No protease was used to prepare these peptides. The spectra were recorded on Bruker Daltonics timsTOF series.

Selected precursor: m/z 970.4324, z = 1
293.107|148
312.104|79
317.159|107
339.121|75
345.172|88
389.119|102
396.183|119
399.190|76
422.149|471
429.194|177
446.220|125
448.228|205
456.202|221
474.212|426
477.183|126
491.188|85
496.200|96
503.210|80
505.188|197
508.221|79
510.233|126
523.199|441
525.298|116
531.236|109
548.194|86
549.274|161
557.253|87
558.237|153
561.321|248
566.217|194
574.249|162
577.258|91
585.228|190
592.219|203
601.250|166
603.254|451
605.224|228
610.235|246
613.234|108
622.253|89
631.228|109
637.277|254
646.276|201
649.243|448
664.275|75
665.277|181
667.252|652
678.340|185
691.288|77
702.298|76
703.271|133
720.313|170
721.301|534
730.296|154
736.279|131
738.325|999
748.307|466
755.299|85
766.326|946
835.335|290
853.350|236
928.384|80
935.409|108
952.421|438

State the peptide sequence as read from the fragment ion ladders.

The precursor is at m/z 970.4324, its charge is 1+, and its neutral mass is 969.425 Da.

b series read N-terminus first; origin at a proton (1.007):
b2 293.107: +292.100 = a mass that would fit E + Y
b3 422.149: +129.042 = E
b4 523.199: +101.050 = T
b5 610.235: +87.036 = S
b6 667.252: +57.017 = G
b7 766.326: +99.074 = V
b8 853.350: +87.024 = S
From the final b ion to the full peptide (MH+, water subtracted): 99.07 = V

These steps get as far as (292.100 Da)ETSGVSV, leaving the gaps open.

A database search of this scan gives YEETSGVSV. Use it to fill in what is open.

292.100 Da is YE, whose residues add up to 292.106.
Calculated mass 969.429 Da; observed 969.425 Da.

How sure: 99%
Fragment ions: a7+ = 738.325, b7+ = 766.326, b6+ = 667.252, b3+ = 422.149, b7-H2O+ = 748.307, b6-H2O+ = 649.243, b4+ = 523.199, p-H2O+ = 952.421, b8-H2O+ = 835.335, b5+ = 610.235, b8+ = 853.350, y5+ = 448.228, b5-H2O+ = 592.219, b4-H2O+ = 505.188, y7+ = 678.340, y6+ = 549.274, b2+ = 293.107, int(TSGV) = 345.172